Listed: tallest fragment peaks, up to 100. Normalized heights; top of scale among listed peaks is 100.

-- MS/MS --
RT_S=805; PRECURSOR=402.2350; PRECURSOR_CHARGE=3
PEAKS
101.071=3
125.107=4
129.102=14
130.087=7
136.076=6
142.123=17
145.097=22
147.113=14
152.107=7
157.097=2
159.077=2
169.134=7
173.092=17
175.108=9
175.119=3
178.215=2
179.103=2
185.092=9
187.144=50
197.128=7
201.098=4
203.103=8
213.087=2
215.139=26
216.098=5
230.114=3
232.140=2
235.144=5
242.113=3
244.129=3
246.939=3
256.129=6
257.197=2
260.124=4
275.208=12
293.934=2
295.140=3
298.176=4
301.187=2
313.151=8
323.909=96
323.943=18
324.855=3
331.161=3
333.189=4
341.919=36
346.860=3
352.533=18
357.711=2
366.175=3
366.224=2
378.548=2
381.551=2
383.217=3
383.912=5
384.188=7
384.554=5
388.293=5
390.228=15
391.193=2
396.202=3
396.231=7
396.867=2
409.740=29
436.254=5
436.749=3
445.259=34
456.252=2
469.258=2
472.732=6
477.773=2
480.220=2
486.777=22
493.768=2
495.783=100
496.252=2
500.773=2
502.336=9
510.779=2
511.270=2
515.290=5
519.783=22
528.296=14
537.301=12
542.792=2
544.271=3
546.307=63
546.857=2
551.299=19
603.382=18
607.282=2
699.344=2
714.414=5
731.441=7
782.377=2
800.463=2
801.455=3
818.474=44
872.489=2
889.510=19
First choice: LTTASQTNIKK, 0.99
Modified residues: none | Explained intensity: 60% | Cleavages seen: 10 of 10 | Residues whose order the peaks leave open: none
Identified fragments: 101.071 (imm(Q)) | 129.102 (y(1)-H2O) | 130.087 (y(1)-NH3) | 145.097 (internal TA-CO) | 147.113 (y(1)) | 159.077 (internal AS) | 173.092 (internal TA) | 175.108 (internal TT-CO) | 185.092 (internal TT-H2O) | 187.144 (a(2)) | 197.128 (b(2)-H2O) | 203.103 (internal TT) | 215.139 (b(2)) | 216.098 (internal SQ) | 230.114 (internal QT) | 242.113 (internal TAS-H2O) | 257.197 (y(2)-H2O) | 260.124 (internal TAS) | 275.208 (y(2)) | 298.176 (b(3)-H2O) | 357.711 (y(6)-NH3^2+) | 366.224 (y(6)^2+) | 388.293 (y(3)) | 396.231 (precursor-H2O^3+) | 409.740 (y(7)^2+) | 436.254 (y(8)-H2O^2+) | 436.749 (y(8)-NH3^2+) | 445.259 (y(8)^2+) | 486.777 (y(9)-H2O^2+) | 495.783 (y(9)^2+) | 502.336 (y(4)) | 537.301 (y(10)-H2O^2+) | 546.307 (y(10)^2+) | 603.382 (y(5)) | 714.414 (y(6)-NH3) | 731.441 (y(6)) | 800.463 (y(7)-H2O) | 818.474 (y(7)) | 872.489 (y(8)-NH3) | 889.510 (y(8))

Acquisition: Experimental condition: run type: standard. The spectra were recorded with HCD fragmentation. Source: synthetic peptides.